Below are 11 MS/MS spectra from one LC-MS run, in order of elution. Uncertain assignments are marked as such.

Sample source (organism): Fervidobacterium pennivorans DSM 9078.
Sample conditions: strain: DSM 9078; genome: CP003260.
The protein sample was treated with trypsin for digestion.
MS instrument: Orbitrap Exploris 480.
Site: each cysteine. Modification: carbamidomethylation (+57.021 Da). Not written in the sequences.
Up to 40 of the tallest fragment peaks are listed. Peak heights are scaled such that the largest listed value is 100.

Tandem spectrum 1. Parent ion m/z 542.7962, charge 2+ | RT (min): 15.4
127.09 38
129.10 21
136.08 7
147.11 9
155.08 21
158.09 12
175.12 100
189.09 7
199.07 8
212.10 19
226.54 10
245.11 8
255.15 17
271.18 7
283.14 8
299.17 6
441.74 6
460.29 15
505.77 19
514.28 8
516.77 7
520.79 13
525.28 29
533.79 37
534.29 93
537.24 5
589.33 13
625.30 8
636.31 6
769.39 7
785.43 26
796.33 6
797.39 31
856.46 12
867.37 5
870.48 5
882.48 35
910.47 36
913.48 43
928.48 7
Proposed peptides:
1) GPGAGRETAIR (99%)
Fragment assignments:
y1: 175.12
precursor-NH3++: 534.29
y9-NH3: 913.48
a2: 127.09
precursor-H2O++: 533.79
b10: 910.47
a10: 882.48
b9: 797.39
y7-NH3: 785.43
b2: 155.08
y10-NH3++: 505.77
b3: 212.10
a4: 255.15
y4: 460.29
y5: 589.33
y8-NH3: 856.46
y1-NH3: 158.09
b7: 625.30
y10++: 514.28
b4: 283.14
y2-NH3: 271.18
a9: 769.39

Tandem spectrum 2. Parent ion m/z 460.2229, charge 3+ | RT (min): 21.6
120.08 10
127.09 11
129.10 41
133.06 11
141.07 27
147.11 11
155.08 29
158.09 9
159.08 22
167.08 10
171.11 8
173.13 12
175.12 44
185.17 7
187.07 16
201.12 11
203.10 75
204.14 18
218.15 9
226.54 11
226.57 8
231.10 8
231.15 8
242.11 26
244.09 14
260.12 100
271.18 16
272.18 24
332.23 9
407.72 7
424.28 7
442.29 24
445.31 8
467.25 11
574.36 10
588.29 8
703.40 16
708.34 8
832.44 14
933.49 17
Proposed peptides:
1) ADQMTEEELKGK (99%)
Fragment assignments:
y1-H2O: 129.10
a2: 159.08
y2: 204.14
y8: 933.49
b2: 187.07
y6: 703.40
y7: 832.44
y8++: 467.25
y1: 147.11
y5: 574.36
y3: 332.23
y10-NH3++: 588.29
y4: 445.31
y7-H2O++: 407.72

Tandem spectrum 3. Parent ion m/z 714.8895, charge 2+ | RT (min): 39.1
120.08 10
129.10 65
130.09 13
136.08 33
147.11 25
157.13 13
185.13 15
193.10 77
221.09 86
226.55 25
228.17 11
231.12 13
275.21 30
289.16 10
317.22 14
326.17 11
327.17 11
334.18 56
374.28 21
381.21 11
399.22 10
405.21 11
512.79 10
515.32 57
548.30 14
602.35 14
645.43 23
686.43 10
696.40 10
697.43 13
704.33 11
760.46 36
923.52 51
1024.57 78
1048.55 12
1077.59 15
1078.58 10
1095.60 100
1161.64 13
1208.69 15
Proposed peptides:
1) GYIATYDATVVKK (99%)
Fragment assignments:
y10: 1095.60
b2: 221.09
y9: 1024.57
a2: 193.10
y1-H2O: 129.10
b3: 334.18
y8: 923.52
y7: 760.46
immonium Y: 136.08
y2: 275.21
y1: 147.11
y6: 645.43
y3: 374.28
int. IA: 185.13
y10-H2O: 1077.59
y11: 1208.69
y10++: 548.30
int. IA-CO: 157.13
y1-NH3: 130.09
int. VK: 228.17
b4: 405.21
y10-NH3: 1078.58
y9++: 512.79

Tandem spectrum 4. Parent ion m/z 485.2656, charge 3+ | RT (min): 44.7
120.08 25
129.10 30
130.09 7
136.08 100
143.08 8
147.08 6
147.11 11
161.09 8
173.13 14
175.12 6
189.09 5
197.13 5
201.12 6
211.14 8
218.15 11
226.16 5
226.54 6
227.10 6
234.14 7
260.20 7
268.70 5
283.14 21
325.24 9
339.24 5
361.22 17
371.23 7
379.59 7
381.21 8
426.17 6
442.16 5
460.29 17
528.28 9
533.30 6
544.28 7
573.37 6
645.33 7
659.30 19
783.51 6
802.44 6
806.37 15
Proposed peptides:
1) STTVSMIHHLISK (90%)
Fragment assignments:
y1-H2O: 129.10
y1: 147.11
a2: 161.09
y1-NH3: 130.09
b12-H2O++: 645.33
y2: 234.14
y9++: 533.30
b2: 189.09
Probably mixed in: YFDYYAK (2+), giving y2 218.15, y3 381.21, b3 426.17, y4 544.28, y5 659.30, y6 806.37

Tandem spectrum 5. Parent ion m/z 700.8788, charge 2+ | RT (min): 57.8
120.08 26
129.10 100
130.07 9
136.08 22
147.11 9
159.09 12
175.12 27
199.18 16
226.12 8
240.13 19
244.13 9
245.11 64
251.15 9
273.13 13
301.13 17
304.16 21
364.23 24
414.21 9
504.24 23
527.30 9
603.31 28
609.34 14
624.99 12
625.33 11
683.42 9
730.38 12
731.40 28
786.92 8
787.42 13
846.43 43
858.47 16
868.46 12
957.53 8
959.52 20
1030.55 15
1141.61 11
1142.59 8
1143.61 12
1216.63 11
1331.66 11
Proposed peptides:
1) KEWVGVDVDVVR (90%)
Fragment assignments:
y1: 175.12
b2-H2O: 240.13
y8: 858.47
immonium W: 159.09
y10: 1143.61
y9: 957.53
Probably mixed in: ILHYIKDWAIDKVAEER (3+), giving y2 304.16, b3 364.23, y4 504.24, b4 527.30, y5 603.31, y6 731.40, y7 846.43, y8 959.52, y9 1030.55, y10 1216.63, y11 1331.66

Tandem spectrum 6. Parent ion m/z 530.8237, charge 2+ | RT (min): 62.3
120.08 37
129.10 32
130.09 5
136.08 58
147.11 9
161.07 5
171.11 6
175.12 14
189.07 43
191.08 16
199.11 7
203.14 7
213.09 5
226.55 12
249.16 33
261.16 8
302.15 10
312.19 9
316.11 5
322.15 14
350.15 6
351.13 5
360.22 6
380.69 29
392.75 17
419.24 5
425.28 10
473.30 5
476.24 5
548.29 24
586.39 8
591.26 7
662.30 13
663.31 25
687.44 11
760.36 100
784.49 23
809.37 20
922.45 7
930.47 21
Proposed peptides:
1) LYPTLLVNK (99%)
Fragment assignments:
immonium Y: 136.08
a2: 249.16
y1-H2O: 129.10
y7: 784.49
y7++: 392.75
y6: 687.44
int. PTLL: 425.28
y1: 147.11
int. PTL: 312.19
y5: 586.39
y2: 261.16
y3: 360.22
y1-NH3: 130.09
y4: 473.30
Probably mixed in: MGLPDEMIR (2+), giving y1 175.12, b2 189.07, b3 302.15, y3 419.24, y4 548.29, y5 663.31, y6 760.36, y8 930.47

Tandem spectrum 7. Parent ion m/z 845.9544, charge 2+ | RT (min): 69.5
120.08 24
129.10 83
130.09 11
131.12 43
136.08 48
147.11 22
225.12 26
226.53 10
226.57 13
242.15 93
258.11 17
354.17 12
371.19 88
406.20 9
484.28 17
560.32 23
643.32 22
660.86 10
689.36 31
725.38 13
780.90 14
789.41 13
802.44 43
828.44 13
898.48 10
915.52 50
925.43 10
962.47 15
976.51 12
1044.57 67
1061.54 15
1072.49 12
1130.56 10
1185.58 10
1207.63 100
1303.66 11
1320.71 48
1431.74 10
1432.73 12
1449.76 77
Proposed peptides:
1) LQELYELIERQEK (99%)
Fragment assignments:
y9: 1207.63
b2: 242.15
b3: 371.19
y1-H2O: 129.10
y11: 1449.76
y8: 1044.57
y7: 915.52
immonium Y: 136.08
y10: 1320.71
y6: 802.44
y5: 689.36
b2-NH3: 225.12
y4: 560.32
y1: 147.11
int. QE: 258.11
b4: 484.28
y12-NH3++: 780.90
y11++: 725.38
y12++: 789.41
b3-NH3: 354.17
y11-NH3: 1432.73
y1-NH3: 130.09
y11-H2O: 1431.74
y10++: 660.86
int. ELY: 406.20

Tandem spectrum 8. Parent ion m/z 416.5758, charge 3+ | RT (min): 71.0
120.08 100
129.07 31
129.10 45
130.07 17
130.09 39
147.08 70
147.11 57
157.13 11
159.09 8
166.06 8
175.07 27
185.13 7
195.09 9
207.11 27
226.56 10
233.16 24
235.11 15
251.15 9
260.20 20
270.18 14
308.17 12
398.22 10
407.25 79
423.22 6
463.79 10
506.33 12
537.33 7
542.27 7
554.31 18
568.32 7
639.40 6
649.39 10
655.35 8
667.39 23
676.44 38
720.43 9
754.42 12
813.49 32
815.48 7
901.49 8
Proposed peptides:
1) SSFIHGIVFLK (99%)
Fragment assignments:
immonium F: 120.08
y7++: 407.25
a2: 147.08
y1: 147.11
y1-H2O: 129.10
y1-NH3: 130.09
y6: 676.44
y7: 813.49
int. SF-CO: 207.11
b2: 175.07
y2: 260.20
int. SF: 235.11
int. GIV: 270.18
int. IHG: 308.17
y4: 506.33
y8++: 463.79
int. FIH: 398.22
int. IH: 251.15
int. HG: 195.09
y9++: 537.33

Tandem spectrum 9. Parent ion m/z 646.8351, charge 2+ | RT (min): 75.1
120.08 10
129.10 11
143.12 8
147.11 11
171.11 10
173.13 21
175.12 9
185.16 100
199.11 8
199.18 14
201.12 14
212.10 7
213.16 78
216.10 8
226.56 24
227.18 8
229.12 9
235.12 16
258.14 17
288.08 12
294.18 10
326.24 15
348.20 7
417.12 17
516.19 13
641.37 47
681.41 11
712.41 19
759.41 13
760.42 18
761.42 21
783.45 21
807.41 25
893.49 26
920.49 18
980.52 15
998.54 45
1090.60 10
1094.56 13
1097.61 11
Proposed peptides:
1) TPNSPDFFVIR (90%)
Fragment assignments:
y7: 893.49
y8: 980.52
y9: 1094.56
y5: 681.41
a2: 171.11
immonium F: 120.08
y1: 175.12
b2: 199.11
Probably mixed in: VLIVDGDEVSQAAPHLFK (3+), giving y1 147.11, b2 213.16, y2 294.18, b3 326.24, y5 641.37, y6 712.41, y7 783.45, y9 998.54, y10 1097.61

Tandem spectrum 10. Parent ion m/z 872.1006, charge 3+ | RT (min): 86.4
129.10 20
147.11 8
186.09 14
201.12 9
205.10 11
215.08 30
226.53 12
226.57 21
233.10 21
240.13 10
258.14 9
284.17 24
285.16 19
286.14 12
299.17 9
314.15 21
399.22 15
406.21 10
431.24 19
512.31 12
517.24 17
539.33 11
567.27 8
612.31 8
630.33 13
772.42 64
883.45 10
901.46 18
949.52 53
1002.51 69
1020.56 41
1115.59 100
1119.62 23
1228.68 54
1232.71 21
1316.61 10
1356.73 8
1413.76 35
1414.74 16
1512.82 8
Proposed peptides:
1) IGVTGGSYGGFMTNWIIGHTDRFK (60%)
Fragment assignments:
y1-H2O: 129.10
y14++: 883.45
y1: 147.11
Probably mixed in: GLDLILVAPNAQPPVAR (2+), giving b3 286.14, b4 399.22, b5 512.31, y5 539.33, y9 949.52, y10 1020.56, y11 1119.62, y12 1232.71

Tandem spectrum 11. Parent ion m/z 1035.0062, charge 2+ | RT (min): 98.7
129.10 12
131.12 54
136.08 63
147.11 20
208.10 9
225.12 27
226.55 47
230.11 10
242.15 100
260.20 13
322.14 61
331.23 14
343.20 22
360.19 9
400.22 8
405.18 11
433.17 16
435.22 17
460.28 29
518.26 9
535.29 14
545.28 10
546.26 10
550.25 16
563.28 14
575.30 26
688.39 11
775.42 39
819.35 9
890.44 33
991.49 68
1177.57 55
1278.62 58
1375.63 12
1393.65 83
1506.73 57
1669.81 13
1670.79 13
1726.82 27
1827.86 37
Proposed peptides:
1) LQTGYLDTWTDSLDEALK (99%)
Fragment assignments:
b2: 242.15
y12: 1393.65
y9: 991.49
immonium Y: 136.08
int. TGY: 322.14
y11: 1278.62
y13: 1506.73
y10: 1177.57
y7: 775.42
y16: 1827.86
y8: 890.44
y4: 460.28
y15: 1726.82
b2-NH3: 225.12
y5: 575.30
b3: 343.20
y1: 147.11
int. TGYL: 435.22
a5: 535.29
y3: 331.23
b5: 563.28
y2: 260.20
y12-H2O: 1375.63
y1-H2O: 129.10
y6: 688.39
b5-H2O: 545.28
int. QT: 230.11
b5-NH3: 546.26
b4: 400.22